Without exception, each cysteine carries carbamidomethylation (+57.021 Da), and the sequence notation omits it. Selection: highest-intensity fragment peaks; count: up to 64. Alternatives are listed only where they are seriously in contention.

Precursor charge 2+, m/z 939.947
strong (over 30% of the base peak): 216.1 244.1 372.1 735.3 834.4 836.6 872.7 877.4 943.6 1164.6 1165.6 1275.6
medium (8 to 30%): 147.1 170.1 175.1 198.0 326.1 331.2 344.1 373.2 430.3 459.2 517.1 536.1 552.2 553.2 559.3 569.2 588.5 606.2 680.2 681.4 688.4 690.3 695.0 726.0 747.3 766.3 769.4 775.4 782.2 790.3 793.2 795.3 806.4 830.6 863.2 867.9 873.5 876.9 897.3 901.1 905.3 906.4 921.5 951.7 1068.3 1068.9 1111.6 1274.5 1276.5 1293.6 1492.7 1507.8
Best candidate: GWQSQQPEYSEEVAIK (99%)
Modified residues: none
Formula: C83H123N21O29
Matched intensity: 36%
Bonds covered: 10 of 15
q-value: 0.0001
Species: Trichodesmium erythraeum
Assignments:
147.1	y1
216.1	a2
244.1	b2
331.2	y3
344.1	a3
372.1	b3
430.3	y4
459.2	b4
559.3	y5
569.2	b5-H2O
688.4	y6
775.4	y7
795.3	b7-NH3
921.5	y8-NH3
1164.6	y10
1165.6	y10+i
1275.6	y11-NH3
1276.5	y11-NH3+i
1507.8	y13

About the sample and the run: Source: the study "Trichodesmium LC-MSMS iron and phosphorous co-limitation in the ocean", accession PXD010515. Species: Trichodesmium erythraeum IMS101. Proteins extracted, embedded in polyacrylamide tube gel, reduced, alkylated, trypsin digested, peptides extracted; label-free LC-MS/MS on Orbitrap Fusion. Sample conditions: strain: IMS101. The peptides come from proteins digested with trypsin. These spectra were measured on Orbitrap Fusion. Fragments were measured at unit resolution, so match them within 0.5 m/z.